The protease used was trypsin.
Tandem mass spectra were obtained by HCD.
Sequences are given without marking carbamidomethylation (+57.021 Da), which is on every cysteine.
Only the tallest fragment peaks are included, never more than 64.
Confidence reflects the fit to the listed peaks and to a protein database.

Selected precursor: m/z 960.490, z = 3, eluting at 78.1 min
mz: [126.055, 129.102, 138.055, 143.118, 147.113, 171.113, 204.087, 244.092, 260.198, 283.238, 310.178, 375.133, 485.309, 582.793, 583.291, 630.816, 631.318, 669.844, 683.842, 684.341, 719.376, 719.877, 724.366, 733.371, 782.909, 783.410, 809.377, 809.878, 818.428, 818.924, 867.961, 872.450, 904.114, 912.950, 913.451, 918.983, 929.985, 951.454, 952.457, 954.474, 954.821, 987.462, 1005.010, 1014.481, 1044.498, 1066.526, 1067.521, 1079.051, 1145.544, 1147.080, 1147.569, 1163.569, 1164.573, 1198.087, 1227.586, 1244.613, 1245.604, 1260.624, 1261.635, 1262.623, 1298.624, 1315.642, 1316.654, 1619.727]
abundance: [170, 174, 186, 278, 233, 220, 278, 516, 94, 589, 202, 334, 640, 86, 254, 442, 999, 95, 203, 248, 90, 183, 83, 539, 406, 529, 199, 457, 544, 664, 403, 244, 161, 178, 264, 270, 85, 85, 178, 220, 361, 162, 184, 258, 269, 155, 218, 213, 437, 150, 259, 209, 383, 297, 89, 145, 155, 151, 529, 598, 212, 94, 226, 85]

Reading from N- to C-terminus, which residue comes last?
Lysine (K).

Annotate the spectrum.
[(129.102, "y1-H2O+"), (143.118, "a2+"), (147.113, "y1+"), (171.113, "b2+"), (260.198, "y2+"), (485.309, "y5+"), (683.842, "b12++"), (684.341, "b12++ isotope"), (724.366, "b7+"), (733.371, "b13++"), (782.909, "b14++"), (783.410, "b14++ isotope"), (818.428, "b15++"), (818.924, "b15++ isotope"), (867.961, "b16++"), (872.450, "y9+"), (954.821, "parent-NH3+++"), (1044.498, "y11+"), (1145.544, "y12+"), (1147.080, "y22++"), (1198.087, "b23++"), (1227.586, "y13-NH3+"), (1244.613, "y13+"), (1298.624, "y25++"), (1315.642, "y14+")]

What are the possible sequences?
GIIDSTHTEQRQVVAVTGDGTNDGPALK, 99%

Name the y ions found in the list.
y1, y2, y5, y9, y11, y12, y13, y14, y22 and y25.

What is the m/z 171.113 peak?
At m/z 171.113 the ion is b2+, which denotes the first 2 residues (GI), charge 1+.